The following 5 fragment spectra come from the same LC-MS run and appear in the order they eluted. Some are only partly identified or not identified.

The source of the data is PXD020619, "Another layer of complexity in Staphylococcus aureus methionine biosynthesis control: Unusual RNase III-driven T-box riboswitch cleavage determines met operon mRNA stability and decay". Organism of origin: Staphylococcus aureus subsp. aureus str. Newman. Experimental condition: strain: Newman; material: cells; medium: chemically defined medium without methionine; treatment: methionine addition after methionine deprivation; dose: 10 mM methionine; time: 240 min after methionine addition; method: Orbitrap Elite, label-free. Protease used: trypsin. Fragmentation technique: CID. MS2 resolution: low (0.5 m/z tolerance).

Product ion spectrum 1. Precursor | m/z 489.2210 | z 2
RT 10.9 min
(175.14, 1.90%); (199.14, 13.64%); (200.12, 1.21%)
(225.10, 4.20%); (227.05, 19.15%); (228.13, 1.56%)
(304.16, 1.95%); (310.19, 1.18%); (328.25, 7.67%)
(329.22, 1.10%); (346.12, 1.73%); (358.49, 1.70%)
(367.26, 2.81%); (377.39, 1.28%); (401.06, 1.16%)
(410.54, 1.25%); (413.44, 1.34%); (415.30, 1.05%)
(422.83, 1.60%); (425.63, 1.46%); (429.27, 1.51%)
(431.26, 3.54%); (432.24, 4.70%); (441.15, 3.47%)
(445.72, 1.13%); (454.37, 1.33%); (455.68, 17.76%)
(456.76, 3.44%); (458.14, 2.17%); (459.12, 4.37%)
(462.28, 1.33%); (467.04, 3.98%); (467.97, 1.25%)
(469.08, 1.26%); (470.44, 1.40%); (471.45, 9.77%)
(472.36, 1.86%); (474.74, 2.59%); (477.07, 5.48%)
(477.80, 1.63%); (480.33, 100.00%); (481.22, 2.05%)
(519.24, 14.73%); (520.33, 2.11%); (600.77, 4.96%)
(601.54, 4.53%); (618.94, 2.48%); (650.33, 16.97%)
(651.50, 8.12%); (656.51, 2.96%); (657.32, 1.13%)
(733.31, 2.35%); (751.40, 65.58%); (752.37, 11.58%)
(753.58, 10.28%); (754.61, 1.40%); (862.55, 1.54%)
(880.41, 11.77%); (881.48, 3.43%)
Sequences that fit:
  PETMSQER [high]
Modifications: none
Molecular formula: C38H64N12O16S
Ion assignments:
(175.14, 1.90%) "?"; (199.14, 13.64%) "a2"; (200.12, 1.21%) "?"
(225.10, 4.20%) "?"; (227.05, 19.15%) "b2"; (228.13, 1.56%) "?"
(304.16, 1.95%) "?"; (310.19, 1.18%) "?"; (328.25, 7.67%) "b3"
(329.22, 1.10%) "?"; (346.12, 1.73%) "?"; (358.49, 1.70%) "?"
(367.26, 2.81%) "y6-H2O++"; (377.39, 1.28%) "?"; (401.06, 1.16%) "?"
(410.54, 1.25%) "?"; (413.44, 1.34%) "?"; (415.30, 1.05%) "?"
(422.83, 1.60%) "?"; (425.63, 1.46%) "?"; (429.27, 1.51%) "?"
(431.26, 3.54%) "a4"; (432.24, 4.70%) "y3"; (441.15, 3.47%) "b4-H2O"
(445.72, 1.13%) "?"; (454.37, 1.33%) "?"; (455.68, 17.76%) "?"
(456.76, 3.44%) "?"; (458.14, 2.17%) "?"; (459.12, 4.37%) "b4"
(462.28, 1.33%) "?"; (467.04, 3.98%) "?"; (467.97, 1.25%) "?"
(469.08, 1.26%) "?"; (470.44, 1.40%) "?"; (471.45, 9.77%) "?"
(472.36, 1.86%) "?"; (474.74, 2.59%) "?"; (477.07, 5.48%) "?"
(477.80, 1.63%) "?"; (480.33, 100.00%) "precursor-H2O++"; (481.22, 2.05%) "?"
(519.24, 14.73%) "y4"; (520.33, 2.11%) "y4 13C"; (600.77, 4.96%) "?"
(601.54, 4.53%) "?"; (618.94, 2.48%) "?"; (650.33, 16.97%) "y5"
(651.50, 8.12%) "y5 13C"; (656.51, 2.96%) "?"; (657.32, 1.13%) "?"
(733.31, 2.35%) "y6-H2O"; (751.40, 65.58%) "y6"; (752.37, 11.58%) "y6 13C"
(753.58, 10.28%) "?"; (754.61, 1.40%) "?"; (862.55, 1.54%) "?"
(880.41, 11.77%) "y7"; (881.48, 3.43%) "y7 13C"

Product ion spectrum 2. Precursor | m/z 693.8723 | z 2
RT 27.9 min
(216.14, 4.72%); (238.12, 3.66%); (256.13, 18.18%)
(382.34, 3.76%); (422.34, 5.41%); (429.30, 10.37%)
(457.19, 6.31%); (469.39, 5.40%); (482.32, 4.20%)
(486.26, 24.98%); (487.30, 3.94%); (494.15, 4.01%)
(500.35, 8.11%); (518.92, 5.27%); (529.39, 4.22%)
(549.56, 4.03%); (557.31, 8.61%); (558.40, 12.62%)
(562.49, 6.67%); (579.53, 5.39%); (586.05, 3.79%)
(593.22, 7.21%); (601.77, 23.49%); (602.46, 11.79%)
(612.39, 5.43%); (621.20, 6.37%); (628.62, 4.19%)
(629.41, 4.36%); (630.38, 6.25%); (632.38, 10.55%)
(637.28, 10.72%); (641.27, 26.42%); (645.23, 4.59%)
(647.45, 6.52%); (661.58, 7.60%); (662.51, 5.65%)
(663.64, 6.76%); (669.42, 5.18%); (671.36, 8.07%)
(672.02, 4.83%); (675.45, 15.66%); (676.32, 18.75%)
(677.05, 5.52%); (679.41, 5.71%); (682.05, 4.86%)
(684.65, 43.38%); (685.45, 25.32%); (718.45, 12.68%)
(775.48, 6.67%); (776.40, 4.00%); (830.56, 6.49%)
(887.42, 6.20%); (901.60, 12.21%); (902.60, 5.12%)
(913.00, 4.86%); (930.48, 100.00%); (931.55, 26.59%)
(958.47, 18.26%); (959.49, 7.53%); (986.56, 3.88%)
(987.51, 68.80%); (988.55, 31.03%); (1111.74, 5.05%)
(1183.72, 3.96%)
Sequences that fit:
  LASK[Carbamidomethyl]PDAFAPNAK [low]
  LASKPD[Carbamidomethyl]AFAPNAK [very low]
The site of the modification is ambiguous.
Ion assignments for the first candidate:
(216.14, 4.72%) "?"; (238.12, 3.66%) "?"; (256.13, 18.18%) "?"
(382.34, 3.76%) "?"; (422.34, 5.41%) "?"; (429.30, 10.37%) "y4"
(457.19, 6.31%) "?"; (469.39, 5.40%) "?"; (482.32, 4.20%) "y5-H2O"
(486.26, 24.98%) "?"; (487.30, 3.94%) "?"; (494.15, 4.01%) "?"
(500.35, 8.11%) "y5"; (518.92, 5.27%) "?"; (529.39, 4.22%) "?"
(549.56, 4.03%) "?"; (557.31, 8.61%) "?"; (558.40, 12.62%) "y10++"
(562.49, 6.67%) "?"; (579.53, 5.39%) "?"; (586.05, 3.79%) "?"
(593.22, 7.21%) "?"; (601.77, 23.49%) "y11++"; (602.46, 11.79%) "?"
(612.39, 5.43%) "?"; (621.20, 6.37%) "?"; (628.62, 4.19%) "?"
(629.41, 4.36%) "y6-H2O"; (630.38, 6.25%) "y6-NH3"; (632.38, 10.55%) "?"
(637.28, 10.72%) "y12++"; (641.27, 26.42%) "?"; (645.23, 4.59%) "?"
(647.45, 6.52%) "y6"; (661.58, 7.60%) "?"; (662.51, 5.65%) "?"
(663.64, 6.76%) "?"; (669.42, 5.18%) "b6"; (671.36, 8.07%) "?"
(672.02, 4.83%) "?"; (675.45, 15.66%) "?"; (676.32, 18.75%) "?"
(677.05, 5.52%) "?"; (679.41, 5.71%) "?"; (682.05, 4.86%) "?"
(684.65, 43.38%) "precursor-H2O++"; (685.45, 25.32%) "?"; (718.45, 12.68%) "y7"
(775.48, 6.67%) "?"; (776.40, 4.00%) "?"; (830.56, 6.49%) "?"
(887.42, 6.20%) "b8"; (901.60, 12.21%) "?"; (902.60, 5.12%) "?"
(913.00, 4.86%) "?"; (930.48, 100.00%) "y9"; (931.55, 26.59%) "y9 13C"
(958.47, 18.26%) "b9"; (959.49, 7.53%) "b9 13C"; (986.56, 3.88%) "?"
(987.51, 68.80%) "?"; (988.55, 31.03%) "?"; (1111.74, 5.05%) "?"
(1183.72, 3.96%) "?"

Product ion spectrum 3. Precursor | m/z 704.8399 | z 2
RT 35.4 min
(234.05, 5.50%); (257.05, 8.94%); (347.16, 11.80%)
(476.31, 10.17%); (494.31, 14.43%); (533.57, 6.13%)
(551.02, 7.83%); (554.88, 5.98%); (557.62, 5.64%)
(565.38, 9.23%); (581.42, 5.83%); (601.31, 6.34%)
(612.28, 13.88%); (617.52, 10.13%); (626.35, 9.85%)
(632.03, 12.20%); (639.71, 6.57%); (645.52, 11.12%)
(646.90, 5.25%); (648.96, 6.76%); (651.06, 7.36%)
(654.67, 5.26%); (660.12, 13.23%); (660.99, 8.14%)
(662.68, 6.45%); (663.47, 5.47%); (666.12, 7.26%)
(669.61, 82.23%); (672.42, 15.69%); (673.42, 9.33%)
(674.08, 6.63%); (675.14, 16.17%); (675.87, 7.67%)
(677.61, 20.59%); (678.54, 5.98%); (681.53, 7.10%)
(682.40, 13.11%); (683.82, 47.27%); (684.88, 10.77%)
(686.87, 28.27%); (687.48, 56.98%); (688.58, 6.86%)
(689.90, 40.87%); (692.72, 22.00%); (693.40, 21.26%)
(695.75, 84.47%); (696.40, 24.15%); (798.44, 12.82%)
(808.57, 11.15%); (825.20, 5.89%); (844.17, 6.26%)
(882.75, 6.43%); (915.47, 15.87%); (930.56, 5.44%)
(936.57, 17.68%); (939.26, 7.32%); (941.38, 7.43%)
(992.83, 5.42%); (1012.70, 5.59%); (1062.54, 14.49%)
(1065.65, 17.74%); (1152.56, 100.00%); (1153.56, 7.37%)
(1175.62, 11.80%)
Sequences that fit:
  [Carbamidomethyl]-AQSEQDQAFLSK [medium]
Ion assignments:
(234.05, 5.50%) "?"; (257.05, 8.94%) "?"; (347.16, 11.80%) "y3 or y6++"
(476.31, 10.17%) "y4-H2O"; (494.31, 14.43%) "y4"; (533.57, 6.13%) "y9++"
(551.02, 7.83%) "?"; (554.88, 5.98%) "?"; (557.62, 5.64%) "?"
(565.38, 9.23%) "y5"; (581.42, 5.83%) "?"; (601.31, 6.34%) "b5"
(612.28, 13.88%) "?"; (617.52, 10.13%) "?"; (626.35, 9.85%) "?"
(632.03, 12.20%) "?"; (639.71, 6.57%) "?"; (645.52, 11.12%) "?"
(646.90, 5.25%) "?"; (648.96, 6.76%) "?"; (651.06, 7.36%) "?"
(654.67, 5.26%) "?"; (660.12, 13.23%) "?"; (660.99, 8.14%) "?"
(662.68, 6.45%) "?"; (663.47, 5.47%) "?"; (666.12, 7.26%) "?"
(669.61, 82.23%) "?"; (672.42, 15.69%) "?"; (673.42, 9.33%) "?"
(674.08, 6.63%) "?"; (675.14, 16.17%) "?"; (675.87, 7.67%) "?"
(677.61, 20.59%) "?"; (678.54, 5.98%) "?"; (681.53, 7.10%) "?"
(682.40, 13.11%) "?"; (683.82, 47.27%) "?"; (684.88, 10.77%) "?"
(686.87, 28.27%) "?"; (687.48, 56.98%) "?"; (688.58, 6.86%) "?"
(689.90, 40.87%) "?"; (692.72, 22.00%) "?"; (693.40, 21.26%) "y6"
(695.75, 84.47%) "precursor-H2O++"; (696.40, 24.15%) "?"; (798.44, 12.82%) "?"
(808.57, 11.15%) "y7"; (825.20, 5.89%) "?"; (844.17, 6.26%) "?"
(882.75, 6.43%) "?"; (915.47, 15.87%) "b8"; (930.56, 5.44%) "?"
(936.57, 17.68%) "y8"; (939.26, 7.32%) "?"; (941.38, 7.43%) "?"
(992.83, 5.42%) "?"; (1012.70, 5.59%) "?"; (1062.54, 14.49%) "b9"
(1065.65, 17.74%) "y9"; (1152.56, 100.00%) "y10"; (1153.56, 7.37%) "y10 13C"
(1175.62, 11.80%) "b10"

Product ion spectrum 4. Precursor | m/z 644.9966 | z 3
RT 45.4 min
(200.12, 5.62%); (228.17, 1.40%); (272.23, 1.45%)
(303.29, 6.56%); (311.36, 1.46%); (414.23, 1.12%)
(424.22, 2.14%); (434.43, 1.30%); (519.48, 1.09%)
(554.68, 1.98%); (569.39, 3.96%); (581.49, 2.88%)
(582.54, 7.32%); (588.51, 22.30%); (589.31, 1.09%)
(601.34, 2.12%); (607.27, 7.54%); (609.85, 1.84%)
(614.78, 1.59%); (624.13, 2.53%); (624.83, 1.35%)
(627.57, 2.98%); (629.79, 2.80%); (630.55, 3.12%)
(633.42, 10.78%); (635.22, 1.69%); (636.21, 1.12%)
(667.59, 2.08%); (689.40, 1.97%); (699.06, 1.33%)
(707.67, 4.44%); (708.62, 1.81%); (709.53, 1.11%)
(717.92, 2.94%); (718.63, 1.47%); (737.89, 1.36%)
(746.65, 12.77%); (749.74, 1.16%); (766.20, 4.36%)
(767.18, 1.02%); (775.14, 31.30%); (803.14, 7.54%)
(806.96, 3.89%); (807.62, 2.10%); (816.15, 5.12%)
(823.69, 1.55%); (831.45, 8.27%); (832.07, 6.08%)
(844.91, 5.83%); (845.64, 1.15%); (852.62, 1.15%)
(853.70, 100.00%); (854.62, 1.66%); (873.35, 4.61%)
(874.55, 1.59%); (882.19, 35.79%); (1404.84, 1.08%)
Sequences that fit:
  GITINTSH[Carbamidomethyl]IEYQTDKR [low]
  GITINTSHIE[Carbamidomethyl]YQTDKR [very low]
  [Carbamidomethyl]-GITINTSHIEYQTDKR [very low]
The site of the modification is ambiguous.
Ion assignments for the first candidate:
(200.12, 5.62%) "?"; (228.17, 1.40%) "?"; (272.23, 1.45%) "?"
(303.29, 6.56%) "y2"; (311.36, 1.46%) "?"; (414.23, 1.12%) "?"
(424.22, 2.14%) "?"; (434.43, 1.30%) "?"; (519.48, 1.09%) "?"
(554.68, 1.98%) "?"; (569.39, 3.96%) "?"; (581.49, 2.88%) "?"
(582.54, 7.32%) "?"; (588.51, 22.30%) "y14+++"; (589.31, 1.09%) "?"
(601.34, 2.12%) "?"; (607.27, 7.54%) "?"; (609.85, 1.84%) "?"
(614.78, 1.59%) "?"; (624.13, 2.53%) "y9++"; (624.83, 1.35%) "?"
(627.57, 2.98%) "?"; (629.79, 2.80%) "?"; (630.55, 3.12%) "?"
(633.42, 10.78%) "?"; (635.22, 1.69%) "?"; (636.21, 1.12%) "?"
(667.59, 2.08%) "y10++"; (689.40, 1.97%) "?"; (699.06, 1.33%) "?"
(707.67, 4.44%) "?"; (708.62, 1.81%) "?"; (709.53, 1.11%) "?"
(717.92, 2.94%) "y11++"; (718.63, 1.47%) "?"; (737.89, 1.36%) "?"
(746.65, 12.77%) "?"; (749.74, 1.16%) "?"; (766.20, 4.36%) "?"
(767.18, 1.02%) "?"; (775.14, 31.30%) "y12++"; (803.14, 7.54%) "?"
(806.96, 3.89%) "b14-H2O++"; (807.62, 2.10%) "?"; (816.15, 5.12%) "b14++"
(823.69, 1.55%) "?"; (831.45, 8.27%) "y13++"; (832.07, 6.08%) "?"
(844.91, 5.83%) "?"; (845.64, 1.15%) "?"; (852.62, 1.15%) "?"
(853.70, 100.00%) "?"; (854.62, 1.66%) "?"; (873.35, 4.61%) "?"
(874.55, 1.59%) "?"; (882.19, 35.79%) "y14++"; (1404.84, 1.08%) "?"

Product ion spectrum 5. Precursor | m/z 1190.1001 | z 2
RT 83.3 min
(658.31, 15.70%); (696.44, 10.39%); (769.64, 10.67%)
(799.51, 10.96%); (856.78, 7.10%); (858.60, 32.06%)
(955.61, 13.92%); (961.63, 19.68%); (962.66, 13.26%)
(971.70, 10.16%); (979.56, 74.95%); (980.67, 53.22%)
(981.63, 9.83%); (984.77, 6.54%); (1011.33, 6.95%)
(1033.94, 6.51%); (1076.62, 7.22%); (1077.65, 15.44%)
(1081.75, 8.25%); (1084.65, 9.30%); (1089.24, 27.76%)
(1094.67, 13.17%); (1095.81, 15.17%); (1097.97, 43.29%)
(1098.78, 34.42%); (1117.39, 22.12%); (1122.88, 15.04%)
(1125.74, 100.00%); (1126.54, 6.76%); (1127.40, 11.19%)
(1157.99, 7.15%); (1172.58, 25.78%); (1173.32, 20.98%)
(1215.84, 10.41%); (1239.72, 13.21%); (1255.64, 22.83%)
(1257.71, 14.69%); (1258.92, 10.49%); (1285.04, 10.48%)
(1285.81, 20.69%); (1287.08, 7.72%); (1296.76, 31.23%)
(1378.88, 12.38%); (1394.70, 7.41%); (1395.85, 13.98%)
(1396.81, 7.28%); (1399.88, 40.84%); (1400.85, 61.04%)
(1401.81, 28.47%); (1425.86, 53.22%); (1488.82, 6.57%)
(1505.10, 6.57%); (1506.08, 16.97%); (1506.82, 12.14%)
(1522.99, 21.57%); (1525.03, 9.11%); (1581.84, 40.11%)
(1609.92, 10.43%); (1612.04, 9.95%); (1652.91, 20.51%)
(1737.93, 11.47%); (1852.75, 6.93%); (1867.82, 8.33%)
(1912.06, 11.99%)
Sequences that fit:
  LAPFNVTLQHYDPINQQDHK at M+1 [fairly high]
Modifications: none
Molecular formula: C107H160N30O32
Ion assignments:
(658.31, 15.70%) "?"; (696.44, 10.39%) "?"; (769.64, 10.67%) "y6"
(799.51, 10.96%) "?"; (856.78, 7.10%) "b8"; (858.60, 32.06%) "?"
(955.61, 13.92%) "?"; (961.63, 19.68%) "y8-H2O"; (962.66, 13.26%) "y8-H2O 13C"
(971.70, 10.16%) "?"; (979.56, 74.95%) "y8"; (980.67, 53.22%) "y8 13C"
(981.63, 9.83%) "?"; (984.77, 6.54%) "b9"; (1011.33, 6.95%) "?"
(1033.94, 6.51%) "?"; (1076.62, 7.22%) "y9-H2O"; (1077.65, 15.44%) "y9-NH3"
(1081.75, 8.25%) "?"; (1084.65, 9.30%) "?"; (1089.24, 27.76%) "?"
(1094.67, 13.17%) "y9"; (1095.81, 15.17%) "?"; (1097.97, 43.29%) "y18++"
(1098.78, 34.42%) "?"; (1117.39, 22.12%) "?"; (1122.88, 15.04%) "?"
(1125.74, 100.00%) "?"; (1126.54, 6.76%) "?"; (1127.40, 11.19%) "?"
(1157.99, 7.15%) "?"; (1172.58, 25.78%) "?"; (1173.32, 20.98%) "?"
(1215.84, 10.41%) "?"; (1239.72, 13.21%) "y10-H2O"; (1255.64, 22.83%) "?"
(1257.71, 14.69%) "y10"; (1258.92, 10.49%) "?"; (1285.04, 10.48%) "b11"
(1285.81, 20.69%) "?"; (1287.08, 7.72%) "?"; (1296.76, 31.23%) "?"
(1378.88, 12.38%) "?"; (1394.70, 7.41%) "y11"; (1395.85, 13.98%) "?"
(1396.81, 7.28%) "?"; (1399.88, 40.84%) "b12"; (1400.85, 61.04%) "?"
(1401.81, 28.47%) "?"; (1425.86, 53.22%) "?"; (1488.82, 6.57%) "?"
(1505.10, 6.57%) "?"; (1506.08, 16.97%) "?"; (1506.82, 12.14%) "?"
(1522.99, 21.57%) "y12"; (1525.03, 9.11%) "?"; (1581.84, 40.11%) "?"
(1609.92, 10.43%) "b14"; (1612.04, 9.95%) "?"; (1652.91, 20.51%) "?"
(1737.93, 11.47%) "?"; (1852.75, 6.93%) "?"; (1867.82, 8.33%) "?"
(1912.06, 11.99%) "?"